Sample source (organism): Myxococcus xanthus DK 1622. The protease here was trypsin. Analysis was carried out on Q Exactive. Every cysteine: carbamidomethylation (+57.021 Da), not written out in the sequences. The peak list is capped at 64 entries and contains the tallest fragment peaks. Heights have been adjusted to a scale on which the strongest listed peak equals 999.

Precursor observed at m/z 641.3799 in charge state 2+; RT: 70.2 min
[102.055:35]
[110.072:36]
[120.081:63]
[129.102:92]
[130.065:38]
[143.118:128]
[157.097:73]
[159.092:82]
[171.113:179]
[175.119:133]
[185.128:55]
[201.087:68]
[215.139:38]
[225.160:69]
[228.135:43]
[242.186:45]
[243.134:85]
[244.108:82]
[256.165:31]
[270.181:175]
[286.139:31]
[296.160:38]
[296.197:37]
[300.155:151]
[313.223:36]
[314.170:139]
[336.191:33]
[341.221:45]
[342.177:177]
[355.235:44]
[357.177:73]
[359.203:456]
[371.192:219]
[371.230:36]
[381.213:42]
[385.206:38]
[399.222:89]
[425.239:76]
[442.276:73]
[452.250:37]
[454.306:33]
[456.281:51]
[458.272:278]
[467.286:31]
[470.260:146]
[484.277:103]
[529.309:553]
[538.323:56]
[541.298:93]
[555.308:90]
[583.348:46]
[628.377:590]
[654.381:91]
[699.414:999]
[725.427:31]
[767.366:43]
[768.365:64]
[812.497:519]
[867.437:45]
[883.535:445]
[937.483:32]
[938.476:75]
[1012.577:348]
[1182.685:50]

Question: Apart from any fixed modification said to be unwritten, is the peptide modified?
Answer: No modification to report.

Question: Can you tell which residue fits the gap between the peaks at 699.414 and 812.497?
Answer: A residue mass of 113.084, that of leucine or isoleucine (L/I), matches the observed gap of 113.083.

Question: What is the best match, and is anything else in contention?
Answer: VGIEALAVAVPSR
Confidence: 99%

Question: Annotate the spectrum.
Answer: 699.414: y7; 628.377: y6; 529.309: y5; 812.497: y8; 359.203: y3; 883.535: y9; 1012.577: y10; 458.272: y4; 371.192: int. GIEA; 171.113: int. GI; 342.177: y3-NH3; 270.181: b3; 300.155: int. GIE; 470.260: b5; 314.170: int. IEA; 175.119: y1; 143.118: int. GI-CO; 129.102: a2; 654.381: b7; 399.222: b4; 243.134: int. IE; 157.097: b2; 201.087: int. EA; 185.128: int. AL; 1182.685: y12; 583.348: b6; 242.186: a3; 355.235: int. ALAV; 381.213: b4-H2O; 296.160: int. IEA-H2O; 385.206: int. EALA; 215.139: int. IE-CO; 452.250: b5-H2O; 371.230: a4; 102.055: immonium E; 256.165: int. ALA